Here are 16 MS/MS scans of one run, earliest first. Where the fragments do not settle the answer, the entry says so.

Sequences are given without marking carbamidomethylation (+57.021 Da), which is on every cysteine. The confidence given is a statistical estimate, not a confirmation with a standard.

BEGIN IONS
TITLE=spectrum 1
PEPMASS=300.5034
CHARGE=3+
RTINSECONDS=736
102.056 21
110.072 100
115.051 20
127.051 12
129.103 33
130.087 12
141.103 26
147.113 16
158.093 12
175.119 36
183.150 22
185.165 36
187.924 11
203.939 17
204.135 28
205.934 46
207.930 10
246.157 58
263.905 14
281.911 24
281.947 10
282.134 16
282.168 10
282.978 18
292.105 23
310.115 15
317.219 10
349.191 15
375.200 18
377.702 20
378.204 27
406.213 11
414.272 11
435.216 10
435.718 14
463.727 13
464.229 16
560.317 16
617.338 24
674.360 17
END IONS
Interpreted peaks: 147.113 is y1 +K | 204.135 is y2 +G | 317.219 is y3 +L | 414.272 is y4 +P | 129.103 is y1-H2O | 130.087 is y1-NH3 | 102.056 is imm E
Likeliest peptide: K[GG]NEPLGK (strong)

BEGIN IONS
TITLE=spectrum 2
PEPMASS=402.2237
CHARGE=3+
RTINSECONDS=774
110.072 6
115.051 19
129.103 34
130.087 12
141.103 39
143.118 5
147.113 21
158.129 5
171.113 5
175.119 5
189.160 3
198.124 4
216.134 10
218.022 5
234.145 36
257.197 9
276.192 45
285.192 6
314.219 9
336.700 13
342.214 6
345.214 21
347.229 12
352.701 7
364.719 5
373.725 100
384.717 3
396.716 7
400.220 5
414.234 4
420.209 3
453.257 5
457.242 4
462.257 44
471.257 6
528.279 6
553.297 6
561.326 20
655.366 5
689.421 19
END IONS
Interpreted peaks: 175.119 is y1 +R | 655.366 is y4 +K[GG]TH | 453.257 is y6++ +LH | 553.297 is y8++ +AE | 171.113 is b2 +VA | 143.118 is a2 | 110.072 is imm H
Likeliest peptide: VAELHK[GG]THR (strong) / LRVSGETDLSK (very weak)

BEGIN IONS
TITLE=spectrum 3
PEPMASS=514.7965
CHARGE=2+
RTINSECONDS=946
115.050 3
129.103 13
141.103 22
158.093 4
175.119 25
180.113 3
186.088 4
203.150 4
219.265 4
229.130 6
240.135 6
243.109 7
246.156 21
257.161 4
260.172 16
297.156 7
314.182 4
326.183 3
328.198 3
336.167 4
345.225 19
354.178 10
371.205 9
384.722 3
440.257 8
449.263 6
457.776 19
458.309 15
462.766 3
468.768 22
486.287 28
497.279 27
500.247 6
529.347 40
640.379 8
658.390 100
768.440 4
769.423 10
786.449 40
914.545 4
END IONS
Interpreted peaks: 175.119 is y1 +R | 246.156 is y2 +A | 345.225 is y3 +V | 458.309 is y4 +L | 529.347 is y5 +A | 658.390 is y6 +E | 786.449 is y7 +Q | 371.205 is b2 +K[GG]Q | 500.247 is b3 +E | 158.093 is y1-NH3 | 229.130 is y2-NH3 | 328.198 is y3-NH3 | 640.379 is y6-H2O | 768.440 is y7-H2O | 769.423 is y7-NH3 | 384.722 is y7-H2O++ | 354.178 is b2-NH3
Likeliest peptide: K[GG]QEALVAR (very strong)

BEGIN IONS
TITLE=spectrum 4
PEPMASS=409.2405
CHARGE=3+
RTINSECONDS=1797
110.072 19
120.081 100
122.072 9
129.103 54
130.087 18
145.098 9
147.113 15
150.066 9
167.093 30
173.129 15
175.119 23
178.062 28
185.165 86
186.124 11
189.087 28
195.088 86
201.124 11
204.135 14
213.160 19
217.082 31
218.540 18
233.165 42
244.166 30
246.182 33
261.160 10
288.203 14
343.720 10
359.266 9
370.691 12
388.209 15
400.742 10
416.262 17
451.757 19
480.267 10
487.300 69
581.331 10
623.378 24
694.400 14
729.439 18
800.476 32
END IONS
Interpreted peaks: 147.113 is y1 +K | 244.166 is y2 +P | 694.400 is y5 +K[GG]AH | 261.160 is b2 +FL | 129.103 is y1-H2O | 130.087 is y1-NH3 | 233.165 is a2 | 110.072 is imm H | 120.081 is imm F
Likeliest peptide: FLATVK[GG]AHPK (strong)

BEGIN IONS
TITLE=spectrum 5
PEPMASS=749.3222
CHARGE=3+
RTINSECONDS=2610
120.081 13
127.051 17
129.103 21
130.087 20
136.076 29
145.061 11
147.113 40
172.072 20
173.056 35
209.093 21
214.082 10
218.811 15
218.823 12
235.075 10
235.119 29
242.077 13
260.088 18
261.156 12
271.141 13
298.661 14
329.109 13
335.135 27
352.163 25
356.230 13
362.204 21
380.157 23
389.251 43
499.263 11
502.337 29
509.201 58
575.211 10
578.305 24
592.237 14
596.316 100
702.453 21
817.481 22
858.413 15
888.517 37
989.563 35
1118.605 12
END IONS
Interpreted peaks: 147.113 is y1 +K | 261.156 is y2 +N | 362.204 is y3 +T | 499.263 is y4 +H | 596.316 is y5 +P | 298.661 is y5++ | 858.413 is y7 +FD | 173.056 is b2 +DG | 260.088 is b3 +S | 129.103 is y1-H2O | 130.087 is y1-NH3 | 578.305 is y5-H2O | 242.077 is b3-H2O | 329.109 is b4-H2O | 145.061 is a2 | 235.075 is int. SM[Oxidation] | 235.119 is int. PH | 356.230 is int. LK[GG] | 120.081 is imm F | 136.076 is imm Y
Likeliest peptide: DGSSCLK[GG]SM[Oxidation]EYFDPHTNK (strong)

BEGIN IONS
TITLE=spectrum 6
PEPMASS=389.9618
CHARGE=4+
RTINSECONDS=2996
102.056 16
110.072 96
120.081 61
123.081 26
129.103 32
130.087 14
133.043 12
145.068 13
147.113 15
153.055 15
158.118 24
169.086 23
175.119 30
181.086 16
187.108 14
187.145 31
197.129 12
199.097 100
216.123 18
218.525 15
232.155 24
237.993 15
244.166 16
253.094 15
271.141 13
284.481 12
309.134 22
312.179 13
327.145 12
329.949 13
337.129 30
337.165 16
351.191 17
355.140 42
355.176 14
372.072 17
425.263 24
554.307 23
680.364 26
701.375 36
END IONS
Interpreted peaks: 175.119 is y1 +R | 312.179 is y2 +H | 425.263 is y3 +L | 554.307 is y4 +E | 701.375 is y5 +F | 351.191 is y5++ | 102.056 is imm E | 110.072 is imm H | 120.081 is imm F
Likeliest peptide: VK[GG]NGETLFELHR (strong)

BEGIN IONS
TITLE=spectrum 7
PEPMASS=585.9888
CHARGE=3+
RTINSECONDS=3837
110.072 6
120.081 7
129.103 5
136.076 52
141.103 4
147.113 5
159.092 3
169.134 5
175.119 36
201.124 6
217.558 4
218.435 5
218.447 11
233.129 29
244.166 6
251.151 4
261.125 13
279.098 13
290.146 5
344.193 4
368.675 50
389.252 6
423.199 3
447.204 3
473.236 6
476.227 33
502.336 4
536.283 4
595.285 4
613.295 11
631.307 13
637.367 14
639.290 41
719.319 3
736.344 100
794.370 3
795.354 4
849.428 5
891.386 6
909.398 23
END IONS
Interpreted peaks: 147.113 is y1 +K | 389.252 is y2 +K[GG] | 502.336 is y3 +L | 261.125 is b2 +M[Oxidation]L | 129.103 is y1-H2O | 794.370 is b7-H2O | 849.428 is b8-CH4SO | 233.129 is a2 | 110.072 is imm H
Likeliest peptide: M[Oxidation]LLGHM[Oxidation]PTVELLK[GG]K (strong)

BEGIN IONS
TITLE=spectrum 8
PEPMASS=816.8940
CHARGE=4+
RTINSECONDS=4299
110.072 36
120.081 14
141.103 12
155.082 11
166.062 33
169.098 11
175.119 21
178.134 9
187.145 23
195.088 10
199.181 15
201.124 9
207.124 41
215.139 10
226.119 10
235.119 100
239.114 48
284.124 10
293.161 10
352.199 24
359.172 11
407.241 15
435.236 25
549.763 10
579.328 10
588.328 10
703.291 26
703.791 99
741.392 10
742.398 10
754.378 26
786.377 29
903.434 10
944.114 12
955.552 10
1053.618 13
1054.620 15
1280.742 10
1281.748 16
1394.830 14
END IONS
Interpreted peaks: 175.119 is y1 +R | 588.328 is y4 +HYL | 549.763 is y8++ | 786.377 is y12++ | 903.434 is y14++ +PH | 944.114 is y25+++ | 201.124 is b2 +LS | 435.236 is b4 +PH | 754.378 is y12-CH4SO++ | 293.161 is b6-H2O++ | 407.241 is a4 | 226.119 is int. PAG | 284.124 is int. PGE | 359.172 is int. PFN | 110.072 is imm H | 120.081 is imm F
Likeliest peptide: LSPHPAGPGESPFNAPHPYVNPHM[Oxidation]EHYLR (strong)

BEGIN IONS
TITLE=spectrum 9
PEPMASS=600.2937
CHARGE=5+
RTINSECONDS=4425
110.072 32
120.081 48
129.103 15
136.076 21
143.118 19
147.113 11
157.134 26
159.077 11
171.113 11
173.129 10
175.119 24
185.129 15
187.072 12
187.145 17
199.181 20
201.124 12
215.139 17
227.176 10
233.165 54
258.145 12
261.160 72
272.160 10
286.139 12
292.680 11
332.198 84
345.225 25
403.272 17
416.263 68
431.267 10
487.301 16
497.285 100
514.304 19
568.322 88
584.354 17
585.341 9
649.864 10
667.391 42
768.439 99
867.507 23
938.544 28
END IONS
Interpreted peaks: 175.119 is y1 +R | 345.225 is y3 +AV | 416.263 is y4 +A | 487.301 is y5 +A | 584.354 is y6 +P | 292.680 is y6++ | 286.139 is b3 +DGL | 258.145 is a3 | 272.160 is int. GLT | 110.072 is imm H | 136.076 is imm Y
Likeliest peptide: DGLTDM[Oxidation]TLLHYACK[GG]AGAHGVGDPAAAVR (weak)

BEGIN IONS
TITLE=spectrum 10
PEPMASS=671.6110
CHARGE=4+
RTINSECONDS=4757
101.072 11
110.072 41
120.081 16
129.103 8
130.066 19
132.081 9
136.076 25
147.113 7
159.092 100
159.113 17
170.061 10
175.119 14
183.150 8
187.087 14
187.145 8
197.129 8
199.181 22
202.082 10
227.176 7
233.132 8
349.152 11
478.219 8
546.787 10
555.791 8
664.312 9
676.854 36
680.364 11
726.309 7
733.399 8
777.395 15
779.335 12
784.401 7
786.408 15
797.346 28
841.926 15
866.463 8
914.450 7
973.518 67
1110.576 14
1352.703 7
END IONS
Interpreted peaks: 147.113 is y1 +K | 777.395 is y6 | 914.450 is y7 +H | 1352.703 is y11 | 676.854 is y11++ | 733.399 is y12++ +L | 227.176 is b2 +LL | 129.103 is y1-H2O | 199.181 is a2 | 101.072 is imm Q | 110.072 is imm H | 159.092 is imm W
Likeliest peptide: LLK[GG]TLTASEM[Oxidation]LPLLDHWNTQTK (strong)

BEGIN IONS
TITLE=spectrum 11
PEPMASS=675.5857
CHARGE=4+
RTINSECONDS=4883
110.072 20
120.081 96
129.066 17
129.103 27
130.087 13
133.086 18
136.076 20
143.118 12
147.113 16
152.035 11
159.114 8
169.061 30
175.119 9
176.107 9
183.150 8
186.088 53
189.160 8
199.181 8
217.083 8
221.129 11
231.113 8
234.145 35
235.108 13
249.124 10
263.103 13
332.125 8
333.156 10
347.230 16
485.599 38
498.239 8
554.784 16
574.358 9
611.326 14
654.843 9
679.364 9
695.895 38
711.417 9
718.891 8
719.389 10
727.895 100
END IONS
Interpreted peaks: 147.113 is y1 +K | 234.145 is y2 +S | 347.230 is y3 +I | 574.358 is y5 +NL | 711.417 is y6 +H | 679.364 is y11++ | 727.895 is y12++ +P | 485.599 is y12+++ | 186.088 is b2 +GQ | 333.156 is b3 +F | 129.103 is y1-H2O | 130.087 is y1-NH3 | 695.895 is y12-CH4SO++ | 718.891 is y12-H2O++ | 169.061 is b2-NH3 | 217.083 is int. TD | 221.129 is int. FT-CO | 231.113 is int. FT-H2O | 235.108 is int. FS | 249.124 is int. FT | 263.103 is int. DF | 110.072 is imm H | 120.081 is imm F | 719.389 is y12-H2O++ isotope
Likeliest peptide: GQFTTDFDFSVPGSM[Oxidation]K[GG]LHNLISK (strong)

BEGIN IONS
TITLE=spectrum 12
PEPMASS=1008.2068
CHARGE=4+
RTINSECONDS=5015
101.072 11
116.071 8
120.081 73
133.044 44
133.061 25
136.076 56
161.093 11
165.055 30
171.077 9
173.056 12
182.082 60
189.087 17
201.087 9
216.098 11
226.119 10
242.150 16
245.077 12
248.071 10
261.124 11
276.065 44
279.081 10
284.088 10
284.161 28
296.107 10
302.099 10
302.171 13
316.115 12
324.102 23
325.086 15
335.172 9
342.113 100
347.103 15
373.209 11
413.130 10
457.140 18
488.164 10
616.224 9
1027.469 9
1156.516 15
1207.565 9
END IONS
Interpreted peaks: 182.082 is y1 +Y | 342.113 is y2 +C | 457.140 is y3 +D | 189.087 is b2 +ST | 302.171 is b3 +L | 373.209 is b4 +A | 1027.469 is b10 | 1156.516 is b11 +E | 1207.565 is b21++ | 324.102 is y2-H2O | 171.077 is b2-H2O | 284.161 is b3-H2O | 161.093 is a2 | 173.056 is int. GD | 201.087 is int. AE | 216.098 is int. QS | 226.119 is int. PQ | 242.150 is int. LQ | 245.077 is int. DE | 248.071 is int. DC-CO | 276.065 is int. DC | 284.088 is int. GDE-H2O | 302.099 is int. GDE | 316.115 is int. DEA | 347.103 is int. ADC | 101.072 is imm Q | 120.081 is imm F | 133.044 is imm C(cam) | 136.076 is imm Y
Likeliest peptide: STLAESSDHVEK[GG]SPQSLLQDM[Oxidation]LATGGFLQGDEADCY (strong)

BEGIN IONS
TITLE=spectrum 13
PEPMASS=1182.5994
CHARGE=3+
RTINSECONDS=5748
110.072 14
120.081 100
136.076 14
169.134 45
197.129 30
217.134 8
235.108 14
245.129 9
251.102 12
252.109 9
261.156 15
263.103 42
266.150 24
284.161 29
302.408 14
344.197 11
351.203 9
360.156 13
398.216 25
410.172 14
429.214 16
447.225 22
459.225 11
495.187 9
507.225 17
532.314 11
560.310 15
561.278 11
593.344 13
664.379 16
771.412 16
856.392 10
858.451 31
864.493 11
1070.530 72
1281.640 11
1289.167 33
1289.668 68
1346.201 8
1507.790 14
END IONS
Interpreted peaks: 261.156 is y2 +NK | 398.216 is y3 +H | 561.278 is y4 +Y | 771.412 is y6 +PL | 858.451 is y7 +S | 1070.530 is y9 +PD | 1289.167 is y22++ | 263.103 is b2 +FD | 410.172 is b3 +F | 507.225 is b4 +P | 856.392 is b7 +VSY | 235.108 is a2 | 169.134 is int. PV-CO | 197.129 is int. PV | 217.134 is int. FP-CO | 245.129 is int. FP | 251.102 is int. SY | 252.109 is int. HN | 266.150 is int. PVS-H2O | 284.161 is int. PVS | 344.197 is int. FPV | 351.203 is int. PGPV | 360.156 is int. DFP | 447.225 is int. PVSY | 459.225 is int. DFPV | 560.310 is int. PVSYL | 593.344 is int. PGPVK[GG] | 664.379 is int. PGPVK[GG]A | 110.072 is imm H | 120.081 is imm F | 136.076 is imm Y | 1289.668 is y22++ isotope
Likeliest peptide: FDFPVSYLPGPVK[GG]ASIQECILPDSPLYHNK (strong)

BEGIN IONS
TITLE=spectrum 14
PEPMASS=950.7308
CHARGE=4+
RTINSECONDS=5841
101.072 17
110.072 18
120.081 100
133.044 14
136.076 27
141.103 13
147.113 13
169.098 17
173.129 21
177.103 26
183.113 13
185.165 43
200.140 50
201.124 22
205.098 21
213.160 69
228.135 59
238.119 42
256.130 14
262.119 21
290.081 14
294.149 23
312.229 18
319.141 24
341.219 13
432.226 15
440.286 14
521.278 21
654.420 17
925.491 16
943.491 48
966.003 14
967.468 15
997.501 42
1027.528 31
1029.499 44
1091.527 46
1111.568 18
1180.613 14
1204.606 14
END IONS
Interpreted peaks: 147.113 is y1 +K | 294.149 is y2 +M[Oxidation] | 521.278 is y4 +NL | 1091.527 is y9 | 1204.606 is y10 +L | 1029.499 is y18++ | 213.160 is b2 +VL | 312.229 is b3 +V | 440.286 is b4 +Q | 654.420 is b6 +TL | 943.491 is b8 +CE | 1111.568 is b10 +PA | 1027.528 is y9-CH4SO | 997.501 is y18-CH4SO++ | 925.491 is b8-H2O | 1180.613 is b11-H2O | 185.165 is a2 | 141.103 is int. PA-CO | 169.098 is int. PA | 173.129 is int. SI-CO | 177.103 is int. GF-CO | 183.113 is int. SI-H2O | 200.140 is int. VQ-CO | 201.124 is int. SI | 205.098 is int. GF | 228.135 is int. VQ | 238.119 is int. PAS-H2O | 256.130 is int. PAS | 262.119 is int. FN | 290.081 is int. CE | 319.141 is int. GFN | 341.219 is int. LVQ | 432.226 is int. IGFN | 101.072 is imm Q | 110.072 is imm H | 120.081 is imm F | 133.044 is imm C(cam)
Likeliest peptide: VLVQTLCEPASIGFNIGDVQVM[Oxidation]AHLPDVCVNLM[Oxidation]K (strong)

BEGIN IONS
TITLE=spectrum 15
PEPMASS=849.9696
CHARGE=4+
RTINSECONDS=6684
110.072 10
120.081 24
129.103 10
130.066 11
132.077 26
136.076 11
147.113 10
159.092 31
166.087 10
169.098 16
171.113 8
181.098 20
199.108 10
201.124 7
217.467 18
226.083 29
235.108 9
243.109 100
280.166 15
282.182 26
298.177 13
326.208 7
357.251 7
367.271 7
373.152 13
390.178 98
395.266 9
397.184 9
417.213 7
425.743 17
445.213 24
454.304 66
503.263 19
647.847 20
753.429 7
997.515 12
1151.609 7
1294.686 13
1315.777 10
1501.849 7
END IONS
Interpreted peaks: 147.113 is y1 +K | 357.251 is y3 +PI | 454.304 is y4 +P | 753.429 is y7 +NGQ | 425.743 is y8++ +P | 997.515 is y9 +M[Oxidation] | 1294.686 is y12 +PTV | 647.847 is y12++ | 243.109 is b2 +NQ | 390.178 is b3 +F | 503.263 is b4 +L | 129.103 is y1-H2O | 226.083 is b2-NH3 | 373.152 is b3-NH3 | 169.098 is int. PA | 171.113 is int. AV | 181.098 is int. PT-H2O | 199.108 is int. PT | 201.124 is int. TV | 280.166 is int. VPT-H2O | 282.182 is int. LPA | 298.177 is int. VPT | 395.266 is int. LPAL | 397.184 is int. PNGQ | 445.213 is int. PTVM[Oxidation] | 110.072 is imm H | 120.081 is imm F | 159.092 is imm W
Likeliest peptide: NQFLPALITAVLTNHLAWVPTVM[Oxidation]PNGQPPIK (strong)

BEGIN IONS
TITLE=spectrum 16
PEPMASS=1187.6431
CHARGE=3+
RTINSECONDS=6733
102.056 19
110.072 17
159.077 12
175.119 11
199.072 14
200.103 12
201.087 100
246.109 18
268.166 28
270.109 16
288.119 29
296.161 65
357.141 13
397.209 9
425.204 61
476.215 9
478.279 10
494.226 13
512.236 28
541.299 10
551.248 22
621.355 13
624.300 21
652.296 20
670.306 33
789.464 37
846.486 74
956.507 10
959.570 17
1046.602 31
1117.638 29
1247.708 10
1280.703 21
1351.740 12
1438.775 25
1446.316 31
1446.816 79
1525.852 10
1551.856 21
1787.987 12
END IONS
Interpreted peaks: 175.119 is y1 +R | 478.279 is y4 +GVF | 789.464 is y7 +PLT | 846.486 is y8 +G | 959.570 is y9 +I | 1046.602 is y10 +S | 1117.638 is y11 +A | 1280.703 is y12 +Y | 1351.740 is y13 +A | 1438.775 is y14 +S | 1551.856 is y15 +L | 1787.987 is y17 +HV | 1446.316 is y28++ | 296.161 is b3 +[Gln->pyro-Glu]-QLA | 425.204 is b4 +E | 512.236 is b5 +S | 670.306 is b7 +GT | 494.226 is b5-H2O | 551.248 is b6-H2O | 652.296 is b7-H2O | 268.166 is a3 | 397.209 is a4 | 159.077 is int. GT | 201.087 is int. AE | 246.109 is int. SGT | 270.109 is int. AES-H2O | 288.119 is int. AES | 541.299 is int. PSLTAA | 102.056 is imm E | 110.072 is imm H | 1446.816 is y28++ isotope
Likeliest peptide: [Gln->pyro-Glu]-QLAESGTPSLTAAVLHTIHVLSAYASIGPLTGVFR (strong)

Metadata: Source species: Homo sapiens. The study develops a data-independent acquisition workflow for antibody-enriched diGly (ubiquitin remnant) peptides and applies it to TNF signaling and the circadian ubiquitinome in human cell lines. Lysis in SDC buffer, reduction/alkylation, trypsin/LysC digestion; basic reversed-phase fractionation into 96 fractions concatenated into pools; K-ε-GG antibody diGly enrichment; nanoLC (50 cm C18) on Q Exactive HF-X, DDA Top12 HCD for library. Proteolytic enzyme: trypsin. Fragmented using HCD.